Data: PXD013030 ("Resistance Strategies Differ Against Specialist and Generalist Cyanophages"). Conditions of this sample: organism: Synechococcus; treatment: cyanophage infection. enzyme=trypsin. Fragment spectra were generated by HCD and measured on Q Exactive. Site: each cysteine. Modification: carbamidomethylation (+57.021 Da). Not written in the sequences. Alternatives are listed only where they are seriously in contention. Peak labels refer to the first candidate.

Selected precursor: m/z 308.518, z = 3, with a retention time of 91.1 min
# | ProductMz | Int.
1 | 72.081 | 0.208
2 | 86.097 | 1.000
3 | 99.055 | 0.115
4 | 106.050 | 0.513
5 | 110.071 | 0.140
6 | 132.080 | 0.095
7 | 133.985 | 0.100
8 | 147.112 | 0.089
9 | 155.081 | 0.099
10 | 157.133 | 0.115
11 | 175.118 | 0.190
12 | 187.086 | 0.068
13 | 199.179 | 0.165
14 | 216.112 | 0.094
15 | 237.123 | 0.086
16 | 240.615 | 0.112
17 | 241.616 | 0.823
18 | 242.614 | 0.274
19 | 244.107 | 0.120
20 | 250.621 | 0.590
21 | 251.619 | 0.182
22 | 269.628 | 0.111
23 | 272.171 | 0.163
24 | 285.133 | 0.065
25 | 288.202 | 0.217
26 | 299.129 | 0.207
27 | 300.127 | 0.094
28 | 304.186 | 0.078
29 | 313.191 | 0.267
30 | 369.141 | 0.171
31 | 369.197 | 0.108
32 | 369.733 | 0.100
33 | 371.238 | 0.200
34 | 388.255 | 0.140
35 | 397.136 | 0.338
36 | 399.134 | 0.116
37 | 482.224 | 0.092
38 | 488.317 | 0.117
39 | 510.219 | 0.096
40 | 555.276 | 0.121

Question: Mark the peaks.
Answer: {"y1 +R": 175.12, "y2 +I": 288.20, "y4 +SL": 488.32, "y5^2+ +H": 313.19, "y6^2+ +I": 369.73, "y5-H2O^2+": 304.19, "L/I immonium": 86.10, "H immonium": 110.07}

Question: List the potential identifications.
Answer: NAIHSLIR
Assignment confidence: 99%
Other contenders: none close

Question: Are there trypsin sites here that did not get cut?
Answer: Missed cleavages: none.

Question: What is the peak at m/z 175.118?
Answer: At m/z 175.118 the ion is y1, which denotes the last residue (R), charge 1+.